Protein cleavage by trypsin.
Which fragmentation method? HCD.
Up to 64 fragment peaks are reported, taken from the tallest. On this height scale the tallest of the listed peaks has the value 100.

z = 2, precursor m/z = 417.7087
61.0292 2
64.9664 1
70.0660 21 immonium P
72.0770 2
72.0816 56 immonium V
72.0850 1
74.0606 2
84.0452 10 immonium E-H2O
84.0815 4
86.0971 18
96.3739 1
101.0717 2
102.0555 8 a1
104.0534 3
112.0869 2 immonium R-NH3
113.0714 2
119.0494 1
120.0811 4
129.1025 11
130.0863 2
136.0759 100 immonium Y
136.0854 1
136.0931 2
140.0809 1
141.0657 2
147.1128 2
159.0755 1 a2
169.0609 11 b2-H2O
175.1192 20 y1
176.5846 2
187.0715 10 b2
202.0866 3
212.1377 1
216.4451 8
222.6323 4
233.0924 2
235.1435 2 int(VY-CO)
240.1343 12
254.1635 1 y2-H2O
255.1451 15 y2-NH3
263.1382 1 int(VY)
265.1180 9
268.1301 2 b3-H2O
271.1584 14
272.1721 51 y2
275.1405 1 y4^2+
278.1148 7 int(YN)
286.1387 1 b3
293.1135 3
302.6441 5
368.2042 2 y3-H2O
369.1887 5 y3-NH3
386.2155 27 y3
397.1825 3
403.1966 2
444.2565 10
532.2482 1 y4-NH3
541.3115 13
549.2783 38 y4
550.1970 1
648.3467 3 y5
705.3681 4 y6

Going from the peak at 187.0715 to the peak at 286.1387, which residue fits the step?
The difference is 99.0672, which corresponds to valine (V), residue mass 99.0684.

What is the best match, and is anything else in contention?
EGVYNPR, secure

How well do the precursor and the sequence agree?
The mass error is -0.4 ppm, as the calculated m/z is 417.7089.

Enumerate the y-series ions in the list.
y1, y2, y3, y4, y5 and y6.

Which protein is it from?
Malate dehydrogenase (EmuJ_001185100, A0A068Y1E9), residues 159 to 165 (shared; other genes: 1).

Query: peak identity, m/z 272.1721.
The m/z 272.1721 peak is y2, meaning the last 2 residues (PR), charge 1+.